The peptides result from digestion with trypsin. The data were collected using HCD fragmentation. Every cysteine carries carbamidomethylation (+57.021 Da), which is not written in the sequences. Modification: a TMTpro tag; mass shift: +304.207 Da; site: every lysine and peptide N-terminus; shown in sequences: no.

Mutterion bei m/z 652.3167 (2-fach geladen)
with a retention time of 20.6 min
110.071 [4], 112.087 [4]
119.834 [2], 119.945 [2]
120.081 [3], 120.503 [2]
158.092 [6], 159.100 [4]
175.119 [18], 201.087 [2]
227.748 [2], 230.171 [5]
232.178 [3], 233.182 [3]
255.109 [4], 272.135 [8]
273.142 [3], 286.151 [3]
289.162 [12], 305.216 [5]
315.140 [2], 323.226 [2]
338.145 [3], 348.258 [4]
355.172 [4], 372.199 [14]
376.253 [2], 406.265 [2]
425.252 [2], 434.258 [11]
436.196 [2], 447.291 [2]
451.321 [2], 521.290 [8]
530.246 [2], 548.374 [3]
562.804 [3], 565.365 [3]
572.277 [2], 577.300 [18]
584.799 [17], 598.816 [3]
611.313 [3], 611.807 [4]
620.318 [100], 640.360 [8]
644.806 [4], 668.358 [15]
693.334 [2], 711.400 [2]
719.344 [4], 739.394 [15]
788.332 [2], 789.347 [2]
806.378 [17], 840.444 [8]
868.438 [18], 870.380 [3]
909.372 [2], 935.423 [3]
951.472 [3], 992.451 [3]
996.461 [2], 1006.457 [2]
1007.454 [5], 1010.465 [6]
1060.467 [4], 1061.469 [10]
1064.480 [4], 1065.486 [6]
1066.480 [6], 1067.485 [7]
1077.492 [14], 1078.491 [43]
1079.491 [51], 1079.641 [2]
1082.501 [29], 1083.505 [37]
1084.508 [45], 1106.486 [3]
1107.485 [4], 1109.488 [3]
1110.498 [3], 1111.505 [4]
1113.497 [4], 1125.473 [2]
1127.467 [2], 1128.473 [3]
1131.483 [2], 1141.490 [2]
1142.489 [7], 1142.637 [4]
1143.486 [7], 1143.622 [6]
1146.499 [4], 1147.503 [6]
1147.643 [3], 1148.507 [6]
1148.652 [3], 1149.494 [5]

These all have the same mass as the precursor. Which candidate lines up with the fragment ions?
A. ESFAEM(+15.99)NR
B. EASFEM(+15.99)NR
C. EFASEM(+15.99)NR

A.

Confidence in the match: near certain
Ion assignments: {"112.087": "Imm-R-NH3", "120.081": "Imm-F", "158.092": "y_1-NH3", "175.119": "y_1", "272.135": "y_2-NH3", "289.162": "y_2", "305.216": "whole tag", "372.199": "y_3-CH4SO", "406.265": "a_1", "434.258": "b_1", "436.196": "y_3", "521.290": "b_2", "572.277": "y_5-CH4SO", "620.318": "precursor-CH4SO^2", "640.360": "a_3", "668.358": "b_3", "711.400": "a_4", "719.344": "y_6-CH4SO", "739.394": "b_4", "806.378": "y_7-CH4SO", "840.444": "a_5", "868.438": "b_5", "870.380": "y_7", "951.472": "b_6-CH4SO", "1111.505": "b_7-H2O"}